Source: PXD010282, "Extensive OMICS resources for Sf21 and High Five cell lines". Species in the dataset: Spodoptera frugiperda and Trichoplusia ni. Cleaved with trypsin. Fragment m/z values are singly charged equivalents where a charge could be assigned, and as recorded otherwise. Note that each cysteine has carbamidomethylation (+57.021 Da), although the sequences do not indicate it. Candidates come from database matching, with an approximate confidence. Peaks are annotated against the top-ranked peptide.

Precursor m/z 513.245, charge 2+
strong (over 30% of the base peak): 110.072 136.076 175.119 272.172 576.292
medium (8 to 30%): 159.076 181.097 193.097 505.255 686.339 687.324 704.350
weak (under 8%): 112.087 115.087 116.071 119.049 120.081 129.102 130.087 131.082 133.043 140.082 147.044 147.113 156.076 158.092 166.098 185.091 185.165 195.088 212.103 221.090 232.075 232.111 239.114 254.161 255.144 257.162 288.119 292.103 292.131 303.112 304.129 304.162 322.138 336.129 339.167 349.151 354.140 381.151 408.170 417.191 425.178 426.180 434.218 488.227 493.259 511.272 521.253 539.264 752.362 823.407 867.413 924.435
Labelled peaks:
ion	m/z
immonium Y	136.08
y5	576.29
y1	175.12
y6	704.35
y4	505.26
y6-NH3	687.32
internal-GY-CO	193.10
b2	159.08
internal-YQ	292.13
y3	434.22
a2	131.08
b3	322.14
y7	867.41
y1-NH3	158.09
y3-NH3	417.19
y8	924.44
immonium C(cam)	133.04
y2-NH3	257.16
internal-AAC	303.11
b3-H2O	304.13
internal-GY	221.09
immonium R-NH3	112.09
internal-AC	232.08
y4-NH3	488.23
internal-GYQ	349.15
Match: TGYQAACVR
Estimated confidence: firm, 99%
Modifications: only the fixed ones
Theoretical neutral mass: 1024.4760 Da
Observed mass: 1024.475 Da